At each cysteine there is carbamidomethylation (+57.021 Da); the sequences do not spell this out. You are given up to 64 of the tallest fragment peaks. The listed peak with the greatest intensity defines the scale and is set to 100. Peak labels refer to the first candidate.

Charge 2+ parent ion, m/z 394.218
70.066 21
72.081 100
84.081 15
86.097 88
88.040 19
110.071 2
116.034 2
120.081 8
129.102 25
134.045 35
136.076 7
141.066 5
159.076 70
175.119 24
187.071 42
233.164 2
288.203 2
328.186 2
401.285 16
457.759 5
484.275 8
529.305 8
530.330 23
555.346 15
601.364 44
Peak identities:
175.12 y1 +R
288.20 y2 +L
401.29 y3 +I
530.33 y4 +E
601.36 y5 +A
187.07 b2 +DA
88.04 a1
159.08 a2
86.10 immonium L/I
Sequences that fit: {"DAAEILR": "50%", "DAAELLR": "50%"}
Precursor neutral mass: 786.421 Da

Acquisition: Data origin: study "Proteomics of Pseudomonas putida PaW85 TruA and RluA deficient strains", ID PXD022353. The material is from Pseudomonas putida KT2440. Sample conditions: strain: PaW85 (KT2440 isogenic); material: whole cells; genotype: truA deletion; medium: M9 glucose + casamino acids; time: mid-log phase. The protease used was trypsin. Instrument | LTQ Orbitrap XL.